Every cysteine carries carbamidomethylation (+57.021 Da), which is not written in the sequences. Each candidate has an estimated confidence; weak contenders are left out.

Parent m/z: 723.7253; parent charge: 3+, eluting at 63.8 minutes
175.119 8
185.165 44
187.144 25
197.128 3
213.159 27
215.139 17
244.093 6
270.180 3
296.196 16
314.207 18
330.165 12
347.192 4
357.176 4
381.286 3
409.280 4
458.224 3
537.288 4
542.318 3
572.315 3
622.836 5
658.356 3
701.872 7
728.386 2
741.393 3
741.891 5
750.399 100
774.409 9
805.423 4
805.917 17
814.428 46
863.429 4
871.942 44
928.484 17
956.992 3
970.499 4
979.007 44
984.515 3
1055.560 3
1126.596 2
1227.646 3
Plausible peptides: {"VITLDQPSATAAARPAATSTAR": 0.99}
Mods: none | Calculated monoisotopic mass: 2168.1549 Da | Error: -0.4 ppm | Matched intensity: 96% | Backbone bonds with an ion: 11 of 21 | Species: Ruegeria pomeroyi | Order not fixed by the main ion series: V1-I2, A11-R14, P15-A21
Ion assignments: 175.119 = y(1), 185.165 = a(2), 187.144 = IT-28 internal, 197.128 = IT-18 internal, 213.159 = b(2), 215.139 = IT internal, 244.093 = DQ internal, 296.196 = b(3)-18, 314.207 = b(3), 330.165 = TLD internal, 357.176 = LDQ internal, 409.280 = b(4)-18, 458.224 = TLDQ internal, 542.318 = b(5), 572.315 = y(12)^2+, 622.836 = y(13)^2+, 658.356 = y(14)^2+, 701.872 = y(15)^2+, 741.393 = y(16)-18^2+, 741.891 = y(16)-17^2+, 750.399 = y(16)^2+, 774.409 = y(8), 805.423 = y(17)-18^2+, 805.917 = y(17)-17^2+, 814.428 = y(17)^2+, 863.429 = y(18)-17^2+, 871.942 = y(18)^2+, 928.484 = y(19)^2+, 970.499 = y(20)-17^2+, 979.007 = y(20)^2+, 984.515 = y(10)-17, 1055.560 = y(11)-17, 1126.596 = y(12)-17, 1227.646 = y(13)-17

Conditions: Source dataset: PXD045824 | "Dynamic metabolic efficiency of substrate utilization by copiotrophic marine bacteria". Organisms in this study: Alteromonas macleodii and Ruegeria pomeroyi DSS-3. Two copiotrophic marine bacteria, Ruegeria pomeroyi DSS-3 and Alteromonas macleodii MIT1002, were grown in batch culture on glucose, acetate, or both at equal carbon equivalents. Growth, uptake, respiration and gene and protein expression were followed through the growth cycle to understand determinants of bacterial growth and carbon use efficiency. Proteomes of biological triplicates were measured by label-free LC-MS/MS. Experimental condition: strain: DSS-3; material: cells; medium: acetate. Protease: trypsin. For these measurements the instrument was Orbitrap Fusion.